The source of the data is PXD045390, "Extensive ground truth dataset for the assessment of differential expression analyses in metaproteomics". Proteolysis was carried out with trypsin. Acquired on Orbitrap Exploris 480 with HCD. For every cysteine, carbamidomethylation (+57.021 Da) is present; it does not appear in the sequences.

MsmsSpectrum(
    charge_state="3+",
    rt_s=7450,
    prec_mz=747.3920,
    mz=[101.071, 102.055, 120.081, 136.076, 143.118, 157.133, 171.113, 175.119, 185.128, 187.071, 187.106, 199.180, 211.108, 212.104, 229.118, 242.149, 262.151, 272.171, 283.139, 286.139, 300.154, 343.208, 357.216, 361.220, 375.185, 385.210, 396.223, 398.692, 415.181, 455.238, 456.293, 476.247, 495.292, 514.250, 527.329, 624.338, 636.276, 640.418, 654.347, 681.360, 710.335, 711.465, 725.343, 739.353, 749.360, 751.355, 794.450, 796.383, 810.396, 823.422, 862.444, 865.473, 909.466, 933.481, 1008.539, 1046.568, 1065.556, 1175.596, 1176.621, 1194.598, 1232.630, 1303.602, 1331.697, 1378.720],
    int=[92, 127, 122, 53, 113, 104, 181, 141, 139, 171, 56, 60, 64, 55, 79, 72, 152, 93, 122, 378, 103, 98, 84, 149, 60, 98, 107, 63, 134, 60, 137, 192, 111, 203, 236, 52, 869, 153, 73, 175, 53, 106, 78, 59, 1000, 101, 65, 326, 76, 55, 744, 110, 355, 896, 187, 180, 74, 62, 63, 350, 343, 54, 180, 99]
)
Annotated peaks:
175.119 → y1
262.151 → y2
361.220 → y3
476.247 → y4
636.276 → y5
749.360 → y6
375.185 → y6^2
862.444 → y7
933.481 → y8
1046.568 → y9
1232.630 → y11
1331.697 → y12
171.113 → b2
286.139 → b3
385.210 → b4
514.250 → b5
725.343 → b7
796.383 → b8
909.466 → b9
1008.539 → b10
1065.556 → b11
1194.598 → b12
1378.720 → b14
343.208 → y3-18
143.118 → a2
157.133 → internal-AI-28
185.128 → internal-AI
187.071 → internal-AD
187.106 → internal-VS
211.108 → internal-VE-18
212.104 → internal-PN
229.118 → internal-VE
283.139 → internal-PNA
300.154 → internal-GEI
396.223 → internal-PNAI
415.181 → internal-ADVE
495.292 → internal-PNAIV
102.055 → immonium E
Proposed peptide: VADVEPNAIVGEIAILCDVSR
Match confidence: 99%
Molecular formula: C96H162N26O33S
Calculated monoisotopic mass: 2239.1518 Da
Bonds covered: 18 of 20
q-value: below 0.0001
Protein: Transcriptional regulator (pRL110046, Q1M6Z1)
Organism: Rhizobium johnstonii
Neutral mass: 2239.154 Da
Residues whose order the peaks leave open: V1-A2, P6-N7